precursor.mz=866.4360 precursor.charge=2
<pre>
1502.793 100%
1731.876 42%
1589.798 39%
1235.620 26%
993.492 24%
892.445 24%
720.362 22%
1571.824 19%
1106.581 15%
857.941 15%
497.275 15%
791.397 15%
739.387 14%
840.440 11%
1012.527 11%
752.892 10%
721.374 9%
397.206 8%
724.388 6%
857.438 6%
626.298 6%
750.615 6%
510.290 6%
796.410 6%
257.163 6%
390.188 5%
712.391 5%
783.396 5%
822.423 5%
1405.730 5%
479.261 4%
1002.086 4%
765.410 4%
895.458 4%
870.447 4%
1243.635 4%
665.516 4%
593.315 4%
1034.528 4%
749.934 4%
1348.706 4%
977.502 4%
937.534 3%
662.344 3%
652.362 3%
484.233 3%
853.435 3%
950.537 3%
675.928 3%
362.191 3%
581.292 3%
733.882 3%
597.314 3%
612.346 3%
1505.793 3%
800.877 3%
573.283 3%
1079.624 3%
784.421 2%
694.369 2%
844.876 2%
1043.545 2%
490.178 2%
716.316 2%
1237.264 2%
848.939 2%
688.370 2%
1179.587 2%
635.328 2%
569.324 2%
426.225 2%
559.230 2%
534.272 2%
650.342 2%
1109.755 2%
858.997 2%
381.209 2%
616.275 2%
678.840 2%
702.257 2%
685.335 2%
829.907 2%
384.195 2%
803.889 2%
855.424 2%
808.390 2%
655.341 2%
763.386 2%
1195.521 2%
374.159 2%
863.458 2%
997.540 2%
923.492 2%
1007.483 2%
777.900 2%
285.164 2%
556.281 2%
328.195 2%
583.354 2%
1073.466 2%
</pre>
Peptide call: AASPGIELTTAPEGYVR
Probability: 99%
Runners-up: none found
Mods: none
Formula: C76H122N20O26
Matched intensity: 67%
Cleavages seen: 10 of 16
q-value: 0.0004
Order taken from the database: P12-R17
Fragment assignments:
mz,ion
257.163,y2-NH3
397.206,int PGIE
479.261,b6-H2O
497.275,b6
510.290,int PGIEL
694.369,y13-H2O++
720.362,y6
721.374,b8-H2O
739.387,b8
791.397,y7
822.423,b9-H2O
840.440,b9
857.438,precursor-H2O++
857.941,precursor-NH3++
892.445,y8
923.492,b10-H2O
993.492,y9
1012.527,b11
1106.581,y10
1235.620,y11
1348.706,y12
1405.730,y13
1502.793,y14
1571.824,y15-H2O
1589.798,y15
1731.876,precursor

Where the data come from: Enzyme used for proteolysis: trypsin. Data were collected on timsTOF Pro.